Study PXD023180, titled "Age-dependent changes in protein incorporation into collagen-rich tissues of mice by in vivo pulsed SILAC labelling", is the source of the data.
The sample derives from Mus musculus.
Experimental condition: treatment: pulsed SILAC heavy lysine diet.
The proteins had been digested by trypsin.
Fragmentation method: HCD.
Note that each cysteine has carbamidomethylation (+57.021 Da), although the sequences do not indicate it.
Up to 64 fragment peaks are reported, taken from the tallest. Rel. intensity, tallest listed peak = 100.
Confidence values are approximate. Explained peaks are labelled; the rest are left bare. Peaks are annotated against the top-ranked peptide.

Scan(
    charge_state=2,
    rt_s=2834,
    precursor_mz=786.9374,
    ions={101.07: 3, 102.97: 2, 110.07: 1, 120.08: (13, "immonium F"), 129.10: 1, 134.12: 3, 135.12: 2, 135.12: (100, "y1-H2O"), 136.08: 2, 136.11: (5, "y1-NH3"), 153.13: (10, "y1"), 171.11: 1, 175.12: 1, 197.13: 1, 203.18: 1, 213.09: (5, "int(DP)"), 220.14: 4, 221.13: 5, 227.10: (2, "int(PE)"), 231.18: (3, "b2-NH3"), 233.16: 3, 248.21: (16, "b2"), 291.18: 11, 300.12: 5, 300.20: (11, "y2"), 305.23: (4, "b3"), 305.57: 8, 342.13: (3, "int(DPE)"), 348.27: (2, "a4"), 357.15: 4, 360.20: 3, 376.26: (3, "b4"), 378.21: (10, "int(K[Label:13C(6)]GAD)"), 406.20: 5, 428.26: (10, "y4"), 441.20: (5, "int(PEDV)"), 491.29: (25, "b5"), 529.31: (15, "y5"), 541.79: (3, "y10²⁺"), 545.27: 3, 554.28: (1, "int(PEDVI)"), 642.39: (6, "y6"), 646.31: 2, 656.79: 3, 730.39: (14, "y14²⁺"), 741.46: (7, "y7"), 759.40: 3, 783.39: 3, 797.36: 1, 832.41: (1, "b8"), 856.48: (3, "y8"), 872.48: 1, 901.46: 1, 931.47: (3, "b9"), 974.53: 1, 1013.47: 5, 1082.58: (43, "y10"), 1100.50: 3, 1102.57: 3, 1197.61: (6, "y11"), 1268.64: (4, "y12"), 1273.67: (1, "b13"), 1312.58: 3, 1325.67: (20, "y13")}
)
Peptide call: LK[Label:13C(6)]GADPEDVITGAFK[Label:13C(6)], almost certain, 99%
Precursor error: +0.3 ppm
Backbone bonds with an ion: 12 of 14
Observed mass: 1571.860 Da